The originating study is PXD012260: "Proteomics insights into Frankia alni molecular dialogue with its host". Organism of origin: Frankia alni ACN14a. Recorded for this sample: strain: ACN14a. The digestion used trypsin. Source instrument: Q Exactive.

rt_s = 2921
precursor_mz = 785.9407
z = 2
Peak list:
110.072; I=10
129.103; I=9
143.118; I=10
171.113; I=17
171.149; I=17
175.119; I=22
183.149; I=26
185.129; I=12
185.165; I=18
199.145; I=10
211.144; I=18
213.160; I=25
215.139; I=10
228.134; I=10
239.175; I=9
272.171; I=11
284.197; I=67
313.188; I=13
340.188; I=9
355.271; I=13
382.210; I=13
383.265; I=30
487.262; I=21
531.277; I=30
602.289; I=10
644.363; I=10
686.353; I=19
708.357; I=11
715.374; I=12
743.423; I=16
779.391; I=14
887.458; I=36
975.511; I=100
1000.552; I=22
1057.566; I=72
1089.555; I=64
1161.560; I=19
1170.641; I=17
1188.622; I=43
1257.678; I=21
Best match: GLLVVNPVATTTTER
Estimated confidence: confident
PTMs: none; Theoretical neutral mass: 1569.8726 Da; Precursor mass error: -3.7 ppm; Intensity explained: 52%; Taxon: Frankia alni; Residues the ladder does not order: G1-L2, P7-V8, T10-E14
Annotation: 975.511 (y9) | 284.197 (b3) | 1089.555 (y10) | 1188.622 (y11) | 383.265 (b4) | 213.160 (int(LV)) | 175.119 (y1) | 185.165 (int(LV-CO)) | 171.113 (b2) | 171.149 (int(VV-CO)) | 779.391 (y7) | 382.210 (int(NPVA)) | 355.271 (a4) | 708.357 (y6) | 143.118 (a2) | 199.145 (int(VV))
Apparently also in the isolation window: LAQSLGLTALDNTPR (2+, m/z 785.43): 185.129 (b2) | 272.171 (y2) | 313.188 (b3) | 487.262 (y4) | 602.289 (y5) | 715.374 (y6) | 887.458 (y8) | 1057.566 (y10) | 1170.641 (y11) | 1257.678 (y12)